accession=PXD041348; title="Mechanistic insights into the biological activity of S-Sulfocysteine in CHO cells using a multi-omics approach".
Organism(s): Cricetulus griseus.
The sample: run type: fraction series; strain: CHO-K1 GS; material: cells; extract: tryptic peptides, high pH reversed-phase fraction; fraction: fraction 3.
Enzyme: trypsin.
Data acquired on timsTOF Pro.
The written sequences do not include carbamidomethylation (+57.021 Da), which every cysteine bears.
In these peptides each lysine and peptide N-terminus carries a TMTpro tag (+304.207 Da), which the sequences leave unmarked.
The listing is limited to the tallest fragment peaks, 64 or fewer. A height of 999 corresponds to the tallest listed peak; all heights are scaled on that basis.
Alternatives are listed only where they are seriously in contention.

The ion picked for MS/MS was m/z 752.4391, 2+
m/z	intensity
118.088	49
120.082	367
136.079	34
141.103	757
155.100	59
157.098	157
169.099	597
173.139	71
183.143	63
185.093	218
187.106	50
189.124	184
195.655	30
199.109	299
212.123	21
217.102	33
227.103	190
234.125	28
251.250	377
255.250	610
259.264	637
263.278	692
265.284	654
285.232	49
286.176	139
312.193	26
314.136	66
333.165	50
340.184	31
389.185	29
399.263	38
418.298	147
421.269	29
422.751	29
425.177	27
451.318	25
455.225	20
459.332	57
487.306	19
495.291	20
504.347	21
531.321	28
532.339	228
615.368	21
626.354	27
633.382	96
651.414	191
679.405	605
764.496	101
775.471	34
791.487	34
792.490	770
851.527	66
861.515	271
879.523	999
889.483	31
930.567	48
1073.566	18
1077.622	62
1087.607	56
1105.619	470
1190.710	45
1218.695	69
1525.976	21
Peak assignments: y1 at 118.088; y2 at 189.124; y3 at 286.176; y4 at 399.263; b1 at 418.298; b2 at 532.339; b3 at 679.405; b4 at 792.490; b5 at 879.523; b7 at 1105.619; b8 at 1218.695; b4-NH3 at 775.471; b5-H2O at 861.515; b7-H2O at 1087.607; a2 at 504.347; a3 at 651.414; a4 at 764.496; a5 at 851.527; a7 at 1077.622; a8 at 1190.710; internal SP-CO at 157.098; internal SP at 185.093; internal PE-CO at 199.109; internal PE at 227.103; internal SPE at 314.136; internal PEL at 340.184; imm. F at 120.082
Sequence: LNFLSPELPAV
Reliability: high, 99%
Not ruled out: none found
Chemical formula: C65[13C]7H115N13[15N]2O19 | Error: -2.2 ppm | Intensity explained: 52% | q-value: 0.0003 | Neutral mass: 1502.864 Da | Stretches of unproven order: P6-E7